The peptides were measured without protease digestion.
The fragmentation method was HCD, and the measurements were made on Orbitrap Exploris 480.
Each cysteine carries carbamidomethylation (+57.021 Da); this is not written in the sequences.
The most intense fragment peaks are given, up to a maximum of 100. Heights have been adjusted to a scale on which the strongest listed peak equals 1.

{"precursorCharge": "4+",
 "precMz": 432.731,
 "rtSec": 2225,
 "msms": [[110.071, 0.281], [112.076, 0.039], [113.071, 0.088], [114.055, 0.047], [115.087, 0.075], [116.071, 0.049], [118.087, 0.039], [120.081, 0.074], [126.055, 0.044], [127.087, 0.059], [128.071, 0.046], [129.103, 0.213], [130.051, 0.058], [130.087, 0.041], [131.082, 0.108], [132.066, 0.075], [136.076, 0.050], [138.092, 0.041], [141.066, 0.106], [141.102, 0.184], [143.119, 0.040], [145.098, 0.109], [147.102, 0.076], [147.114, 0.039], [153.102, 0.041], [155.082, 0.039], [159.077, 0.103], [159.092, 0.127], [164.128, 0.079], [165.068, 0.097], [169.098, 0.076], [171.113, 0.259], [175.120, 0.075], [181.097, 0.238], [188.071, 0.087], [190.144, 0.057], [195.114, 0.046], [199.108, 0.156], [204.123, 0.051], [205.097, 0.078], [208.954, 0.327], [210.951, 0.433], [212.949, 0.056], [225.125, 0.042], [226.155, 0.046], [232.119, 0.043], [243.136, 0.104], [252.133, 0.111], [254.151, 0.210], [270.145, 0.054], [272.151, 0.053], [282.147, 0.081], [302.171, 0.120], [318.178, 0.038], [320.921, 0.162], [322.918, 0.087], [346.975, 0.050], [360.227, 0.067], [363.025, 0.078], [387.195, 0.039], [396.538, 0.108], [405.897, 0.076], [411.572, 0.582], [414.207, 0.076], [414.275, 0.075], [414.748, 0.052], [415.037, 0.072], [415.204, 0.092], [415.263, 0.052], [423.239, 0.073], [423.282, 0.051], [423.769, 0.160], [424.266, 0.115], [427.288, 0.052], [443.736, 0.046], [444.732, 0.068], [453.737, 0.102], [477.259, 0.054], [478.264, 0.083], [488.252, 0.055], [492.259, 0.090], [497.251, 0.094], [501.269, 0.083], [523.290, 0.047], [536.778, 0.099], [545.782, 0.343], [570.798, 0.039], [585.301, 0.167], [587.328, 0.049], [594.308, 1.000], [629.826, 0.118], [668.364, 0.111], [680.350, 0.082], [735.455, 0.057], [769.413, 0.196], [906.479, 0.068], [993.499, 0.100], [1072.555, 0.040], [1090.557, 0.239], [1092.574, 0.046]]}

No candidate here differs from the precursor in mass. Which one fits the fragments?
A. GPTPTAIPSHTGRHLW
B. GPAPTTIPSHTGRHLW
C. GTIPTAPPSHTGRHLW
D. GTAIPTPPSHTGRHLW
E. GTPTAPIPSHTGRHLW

GTIPTAPPSHTGRHLW, option C. Compare the matched b and y ions: 11 for A, 11 for B, 15 for C, 13 for D and 11 for E.

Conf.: 0.99
Fragment assignments: y10^2+ (594.308), y9^2+ (545.782), H immonium (110.071), y9 (1090.557), b3-H2O (254.151), y6 (769.413), y10-H2O^2+ (585.301), W immonium (159.092), y11^2+ (629.826), internal PTA-H2O (252.133), y5 (668.364), a2 (131.082), y10^3+ (396.538), b2-H2O (141.066), b2 (159.077), y7^2+ (453.737), y8 (993.499), y9-H2O^2+ (536.778), y8^2+ (497.251), y12^2+ (680.350), internal PPS (282.147), y1 (205.097), y7 (906.479), y7-H2O^2+ (444.732), y8-H2O^2+ (488.252), internal PTA (270.145), b6-H2O (523.290), y9-H2O (1072.555), y2 (318.178)